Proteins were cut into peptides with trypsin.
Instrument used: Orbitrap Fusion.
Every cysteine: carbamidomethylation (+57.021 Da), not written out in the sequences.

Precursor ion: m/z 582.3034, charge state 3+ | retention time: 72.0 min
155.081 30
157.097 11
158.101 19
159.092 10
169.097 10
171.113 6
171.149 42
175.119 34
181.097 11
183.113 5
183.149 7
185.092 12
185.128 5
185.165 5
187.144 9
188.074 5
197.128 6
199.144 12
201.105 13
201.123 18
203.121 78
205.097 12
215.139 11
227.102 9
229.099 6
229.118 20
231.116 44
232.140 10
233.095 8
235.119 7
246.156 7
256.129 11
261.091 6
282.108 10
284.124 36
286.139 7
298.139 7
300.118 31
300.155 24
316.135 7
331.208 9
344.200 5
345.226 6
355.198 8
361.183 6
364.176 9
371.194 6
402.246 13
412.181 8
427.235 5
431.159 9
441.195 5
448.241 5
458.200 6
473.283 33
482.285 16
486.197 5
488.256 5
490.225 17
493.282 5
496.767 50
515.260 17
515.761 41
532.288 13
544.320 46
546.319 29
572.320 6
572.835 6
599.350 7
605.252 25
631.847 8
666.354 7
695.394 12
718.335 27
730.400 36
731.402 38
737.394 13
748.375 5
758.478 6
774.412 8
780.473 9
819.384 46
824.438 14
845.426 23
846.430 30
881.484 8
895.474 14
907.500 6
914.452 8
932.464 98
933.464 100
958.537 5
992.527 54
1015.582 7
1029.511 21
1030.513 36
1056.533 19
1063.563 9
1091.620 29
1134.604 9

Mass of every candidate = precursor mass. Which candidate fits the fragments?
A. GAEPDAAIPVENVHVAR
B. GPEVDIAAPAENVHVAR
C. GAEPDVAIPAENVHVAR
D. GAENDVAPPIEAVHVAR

Option B.

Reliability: very strong
Explained peaks:
992.53: y9
496.77: y9++
284.12: b3
175.12: y1
155.08: b2
300.16: internal DIA
482.29: y4
824.44: y7
895.47: y8
532.29: y10++
695.39: y6
256.13: a3
1063.56: y10
1134.60: y11
412.18: internal PAEN
246.16: y2
298.14: internal PAE
345.23: y3
371.19: internal DIAA
448.24: y8++
488.26: y9-NH3++
441.20: internal PEVD
Likely co-fragmented peptide: MPSDWAAAGVR/2 at m/z 580.78, with b2 229.10, b3 316.14, y3 331.21, y4 402.25, b4 431.16, y5 473.28, y6 544.32, y7 730.40, y8 845.43, y9 932.46, y10 1029.51